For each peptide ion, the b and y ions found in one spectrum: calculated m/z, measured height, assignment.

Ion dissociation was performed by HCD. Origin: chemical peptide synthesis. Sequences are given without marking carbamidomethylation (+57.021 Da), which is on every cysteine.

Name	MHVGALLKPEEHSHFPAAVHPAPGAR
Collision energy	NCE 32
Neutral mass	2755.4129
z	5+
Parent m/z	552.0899
m/z	RA	Annotation
175.119	0.13	y1
200.619	0.06	y4^2+
269.107	0.46	b2
284.664	0.25	y6^2+
303.178	0.03	y3
305.163	0.02	b6^2+
348.530	0.04	y11^3+
353.193	0.16	y7^2+
368.175	0.17	b3
400.230	0.54	y4
402.727	0.02	y8^2+
425.197	0.04	b4
438.246	0.03	y9^2+
443.239	0.06	y13^3+
471.267	0.12	y5
472.249	0.07	y14^3+
473.764	0.03	y10^2+
477.247	0.02	b13^3+
496.234	0.17	b5
522.291	0.36	y11^2+
522.933	0.04	b14^3+
560.950	0.03	y16^3+
568.320	1.00	y6
571.956	0.07	b15^3+
595.825	0.11	y12^2+
603.964	0.02	y17^3+
604.307	0.10	b16^3+
609.318	0.21	b6
627.986	0.06	b17^3+
636.315	0.41	y18^3+
651.665	0.08	b18^3+
664.355	0.05	y13^2+
671.850	0.03	b12^2+
679.013	0.10	y19^3+
705.379	0.16	y7
707.871	0.03	y14^2+
722.402	0.11	b7
804.448	0.03	y8
857.430	0.05	b15^2+
976.994	0.04	b18^2+
1026.528	0.05	b19^2+
1043.574	0.04	y11
1205.635	0.02	b11

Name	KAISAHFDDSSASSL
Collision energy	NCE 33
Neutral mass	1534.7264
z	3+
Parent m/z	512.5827
m/z	RA	Annotation
110.071	0.17	H immonium
132.102	1.00	y1
200.139	0.06	b2
219.134	0.87	y2
304.679	0.06	b6^2+
306.166	0.06	y3
313.223	0.07	b3
378.214	0.03	b7^2+
400.255	0.02	b4
435.727	0.10	b8^2+
471.293	0.08	b5
493.241	0.31	b9^2+
536.757	0.33	b10^2+
580.273	0.41	b11^2+
608.352	0.12	b6
615.791	0.24	b12^2+
659.307	0.09	b13^2+
702.823	0.02	b14^2+
755.420	0.04	b7
870.447	0.03	b8
985.474	0.04	b9
1072.506	0.04	b10
1159.538	0.02	b11
1230.575	0.02	b12

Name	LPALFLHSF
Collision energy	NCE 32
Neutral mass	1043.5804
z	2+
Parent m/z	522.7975
m/z	RA	Annotation
166.086	0.07	y1
211.144	0.17	b2
253.118	0.15	y2
282.181	0.22	b3
325.668	0.01	y5^2+
382.211	0.01	y6^2+
390.177	0.34	y3
395.265	0.03	b4
396.742	0.04	b7^2+
440.258	0.02	b8^2+
466.255	1.00	y8^2+
503.261	0.11	y4
542.334	0.12	b5
650.330	0.23	y5
655.418	0.03	b6
763.414	0.31	y6
792.477	0.02	b7
834.451	0.41	y7
879.509	0.01	b8
931.504	0.20	y8